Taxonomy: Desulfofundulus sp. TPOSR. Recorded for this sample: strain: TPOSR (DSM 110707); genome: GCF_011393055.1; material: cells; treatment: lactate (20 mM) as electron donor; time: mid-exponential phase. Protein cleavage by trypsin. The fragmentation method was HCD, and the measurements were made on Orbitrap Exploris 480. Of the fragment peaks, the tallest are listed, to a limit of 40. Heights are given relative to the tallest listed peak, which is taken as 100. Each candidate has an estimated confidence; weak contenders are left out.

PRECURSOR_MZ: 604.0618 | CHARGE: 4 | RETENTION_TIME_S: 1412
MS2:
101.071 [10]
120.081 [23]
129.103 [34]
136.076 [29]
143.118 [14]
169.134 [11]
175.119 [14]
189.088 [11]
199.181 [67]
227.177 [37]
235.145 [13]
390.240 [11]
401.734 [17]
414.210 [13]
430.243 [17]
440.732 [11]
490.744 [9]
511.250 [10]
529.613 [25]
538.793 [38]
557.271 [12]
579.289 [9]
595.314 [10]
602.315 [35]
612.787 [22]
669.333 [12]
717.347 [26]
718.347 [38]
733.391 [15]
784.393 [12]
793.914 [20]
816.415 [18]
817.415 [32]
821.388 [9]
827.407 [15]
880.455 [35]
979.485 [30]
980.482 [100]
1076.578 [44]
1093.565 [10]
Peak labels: 175.119 -> y1, 733.391 -> y6, 880.455 -> y7, 440.732 -> y7++, 1076.578 -> y9, 538.793 -> y9++, 793.914 -> y14++, 529.613 -> y14+++, 579.289 -> b5, 827.407 -> b7, 414.210 -> b7++, 612.787 -> b11++, 669.333 -> b12++, 189.088 -> a2, 511.250 -> int. PGDQL, 101.071 -> immonium Q, 120.081 -> immonium F
Putative peptide: SEKPHFTPGDQLPVFETEKAR
Posterior probability: 90%
Molecular formula: C108H165N29O34; Calculated mass: 2412.2074 Da; Error: +4.4 ppm; Intensity explained: 36%; Bonds covered: 7 of 20; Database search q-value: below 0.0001; Measured neutral mass: 2412.218 Da
Likely interfering peptide: LLYVDPATGEK, charge 2, m/z 603.33; its peaks: 227.177 -> b2, 390.240 -> b3, 602.315 -> y6, 717.347 -> y7, 816.415 -> y8